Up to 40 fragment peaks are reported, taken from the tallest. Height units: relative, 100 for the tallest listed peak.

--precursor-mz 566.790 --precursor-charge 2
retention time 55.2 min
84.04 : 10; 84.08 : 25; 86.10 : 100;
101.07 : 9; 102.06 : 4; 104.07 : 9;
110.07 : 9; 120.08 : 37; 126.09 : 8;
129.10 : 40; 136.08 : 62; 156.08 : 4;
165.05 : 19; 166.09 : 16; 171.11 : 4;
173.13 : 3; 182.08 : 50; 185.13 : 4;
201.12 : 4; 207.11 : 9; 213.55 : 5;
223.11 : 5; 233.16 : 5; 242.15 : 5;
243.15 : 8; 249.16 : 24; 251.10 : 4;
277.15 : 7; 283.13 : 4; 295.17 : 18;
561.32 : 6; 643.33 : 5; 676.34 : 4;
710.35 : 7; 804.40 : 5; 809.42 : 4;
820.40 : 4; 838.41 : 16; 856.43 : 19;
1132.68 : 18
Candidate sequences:
1) YSKMSLQLY - near certain, 99%
PTMs: none
Molecular formula: C52H81N11O15S
Monoisotopic mass: 1131.5634 Da
Cleavages seen: 4 of 8
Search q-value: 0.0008
Protein's organism: Homo sapiens
Measured neutral mass: 1131.565 Da
Residues the ladder does not order: Y1-S2, K3-L6
Peak annotations:
84.04: Q-NH3 immonium
84.08: K-NH3 immonium
86.10: L/I immonium
101.07: Q immonium
136.08: Y immonium
173.13: internal-SL-CO
182.08: y1+
201.12: internal-SL
223.11: a2+
242.15: internal-LQ
251.10: b2+
277.15: y2-H2O+
295.17: y2+
710.35: b6+
820.40: b7-H2O+
838.41: b7+

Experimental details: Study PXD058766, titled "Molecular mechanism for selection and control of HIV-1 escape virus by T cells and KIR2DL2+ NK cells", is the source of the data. Species listed for the study: Homo sapiens and Human immunodeficiency virus 1. The sample: strain: CD4.221-C*12:02; material: B lymphoblastoid cells; treatment: HIV-1 NL4-3 PolV472A infection; genotype: virus Pol V472A mutant; time: 3 days post infection; extract: HLA class I peptides (W6/32 immunoprecipitation); fraction: odd fraction pool. Undigested sample; no protease applied. Instrument | Q Exactive HF.